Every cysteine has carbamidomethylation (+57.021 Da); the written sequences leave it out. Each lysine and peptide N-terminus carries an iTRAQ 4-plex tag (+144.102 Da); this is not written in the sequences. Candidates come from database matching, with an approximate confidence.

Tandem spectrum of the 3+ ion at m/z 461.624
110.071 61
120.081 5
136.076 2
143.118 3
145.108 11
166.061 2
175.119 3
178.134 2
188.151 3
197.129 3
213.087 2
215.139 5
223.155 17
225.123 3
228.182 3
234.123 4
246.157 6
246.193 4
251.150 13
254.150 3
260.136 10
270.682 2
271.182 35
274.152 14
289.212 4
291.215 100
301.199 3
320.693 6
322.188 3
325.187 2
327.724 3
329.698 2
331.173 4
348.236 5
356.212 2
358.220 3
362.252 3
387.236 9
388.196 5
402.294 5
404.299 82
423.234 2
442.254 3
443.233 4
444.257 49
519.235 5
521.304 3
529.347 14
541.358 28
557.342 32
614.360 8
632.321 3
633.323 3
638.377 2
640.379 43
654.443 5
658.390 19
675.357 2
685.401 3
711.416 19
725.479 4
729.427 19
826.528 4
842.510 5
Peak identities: y1 +K = 291.215, y2 +I = 404.299, y3 +H = 541.358, y3++ = 271.182, y4 +L = 654.443, y4++ = 327.724, y5 +A = 725.479, y6 +T = 826.528, b1 +E = 274.152, b2 +L = 387.236, b3 +G = 444.257, b4 +I = 557.342, b5 +T = 658.390, b6 +A = 729.427, b7 +L = 842.510, b5-H2O = 640.379, b6-H2O = 711.416, a1 = 246.157, a4 = 529.347, internal-IT-H2O = 197.129, internal-IT = 215.139, internal-LH-CO = 223.155, internal-LH = 251.150, internal-ALH = 322.188, internal-TALH = 423.234, imm. H = 110.071, whole tag = 145.108
Leading candidate: ELGITALHIK
Confidence in the match: secure
Runners-up: none close
PTMs: only the fixed ones; Molecular formula: C58[13C]6H111N15[15N]2O16; Bonds covered: 9 of 9; From protein: Small ribosomal subunit protein uS11 (Rps14, P62264); Location: 87-96; Organism: Mus musculus; Neutral mass: 1381.850 Da

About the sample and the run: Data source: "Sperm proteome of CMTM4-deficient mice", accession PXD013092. Biological source: Mus musculus. The sample: material: sperm; itraq mix: Cmtm4 knockout and wild type. Protease used: trypsin. Instrument = Q Exactive.